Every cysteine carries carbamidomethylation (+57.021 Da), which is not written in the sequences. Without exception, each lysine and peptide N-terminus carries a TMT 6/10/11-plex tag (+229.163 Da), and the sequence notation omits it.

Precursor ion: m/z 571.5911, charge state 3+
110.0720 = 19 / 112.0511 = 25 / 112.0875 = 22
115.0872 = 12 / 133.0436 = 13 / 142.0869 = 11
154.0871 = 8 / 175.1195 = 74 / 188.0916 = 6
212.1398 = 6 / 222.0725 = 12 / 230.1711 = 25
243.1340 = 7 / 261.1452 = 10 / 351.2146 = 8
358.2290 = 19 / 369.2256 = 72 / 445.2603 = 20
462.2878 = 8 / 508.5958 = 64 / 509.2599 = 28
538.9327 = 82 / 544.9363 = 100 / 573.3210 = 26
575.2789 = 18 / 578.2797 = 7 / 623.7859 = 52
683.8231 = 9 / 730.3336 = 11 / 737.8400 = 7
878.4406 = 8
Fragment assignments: 175.1195 [y1], 369.2256 [y3], 358.2290 [b1], 445.2603 [b2], 573.3210 [b3], 509.2599 [b7(2+)], 351.2146 [y3-H2O], 623.7859 [b9-H3PO4(2+)], 538.9327 [precursor-H3PO4(3+)], 112.0875 [imm(R-NH3)], 133.0436 [imm(C(cam))], 230.1711 [whole tag]
Proposed peptide: QSQCAGRCS[Phospho]PPR
Reliability: 99%
Modifications: phosphorylation on S9 | Molecular formula: C61[13C]4H111N23[15N]O24PS2 | Monoisotopic mass: 1711.7487 Da | Precursor mass error: +1.6 ppm | Explained intensity: 56% | Backbone bonds with an ion: 6 of 11 | Order taken from the database: C4-R7, C8-S9

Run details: This sample is of Mus musculus origin. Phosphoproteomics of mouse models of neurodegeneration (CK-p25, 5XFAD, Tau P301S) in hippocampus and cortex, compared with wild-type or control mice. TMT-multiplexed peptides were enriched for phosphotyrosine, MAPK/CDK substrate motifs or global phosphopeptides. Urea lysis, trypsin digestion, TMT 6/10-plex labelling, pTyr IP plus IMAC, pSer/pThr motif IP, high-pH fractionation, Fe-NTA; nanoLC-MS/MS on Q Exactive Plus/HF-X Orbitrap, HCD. Experimental condition: method: TMT labelled, phosphopeptide enrichment, LC-MS/MS. The enzyme used for digestion was trypsin. Precursors were fragmented using HCD.